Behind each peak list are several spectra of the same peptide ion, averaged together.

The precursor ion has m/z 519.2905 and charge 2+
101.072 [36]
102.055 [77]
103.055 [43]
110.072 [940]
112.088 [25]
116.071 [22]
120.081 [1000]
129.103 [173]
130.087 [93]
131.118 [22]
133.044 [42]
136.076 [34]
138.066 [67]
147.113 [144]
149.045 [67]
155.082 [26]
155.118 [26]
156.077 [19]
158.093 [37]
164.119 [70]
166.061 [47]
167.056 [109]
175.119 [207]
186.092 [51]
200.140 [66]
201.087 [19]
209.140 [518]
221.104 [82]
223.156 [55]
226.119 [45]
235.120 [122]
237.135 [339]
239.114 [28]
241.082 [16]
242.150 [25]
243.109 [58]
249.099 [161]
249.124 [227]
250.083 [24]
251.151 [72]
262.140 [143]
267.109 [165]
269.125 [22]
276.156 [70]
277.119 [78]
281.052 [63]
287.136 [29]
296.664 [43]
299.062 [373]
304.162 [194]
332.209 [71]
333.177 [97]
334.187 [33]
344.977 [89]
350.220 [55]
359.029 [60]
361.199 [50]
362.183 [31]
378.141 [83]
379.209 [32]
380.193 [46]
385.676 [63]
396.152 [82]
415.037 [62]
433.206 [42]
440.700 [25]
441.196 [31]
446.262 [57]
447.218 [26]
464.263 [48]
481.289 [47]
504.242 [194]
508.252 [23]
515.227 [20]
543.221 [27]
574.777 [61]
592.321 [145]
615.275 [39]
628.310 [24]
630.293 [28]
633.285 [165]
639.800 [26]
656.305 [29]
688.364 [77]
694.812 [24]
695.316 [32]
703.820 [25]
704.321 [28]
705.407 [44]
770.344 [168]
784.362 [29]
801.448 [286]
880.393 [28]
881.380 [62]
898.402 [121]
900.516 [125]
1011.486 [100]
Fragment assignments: immonium Q = 101.072 | immonium H = 110.072 | y1-H2O = 129.103 | y1-NH3 = 130.087 | y1 = 147.113 | a2 = 209.140 | b2 = 237.135 | y2 = 262.140 | b5 2+ = 296.664 | b3-H2O = 332.209 | y3 = 333.177 | y3 isotope = 334.187 | b3 = 350.220 | y4 = 446.262 | b4 = 464.263 | b5 = 592.321 | y6 = 688.364 | b6 = 705.407 | y7 = 801.448 | y8 = 900.516
Best match: HVINQLADK
Reliability: 99%
Close rivals: n/a
Mods: none
Formula: C45H76N14O14
Monoisotopic mass: 1036.5665 Da
Share of listed intensity explained: 37%
Protein match: Protein YmjC (ymjC, Q2EER5)
Protein's organism: Escherichia coli

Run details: Sample source (organism): Escherichia coli. The technique used to fragment the peptides was HCD.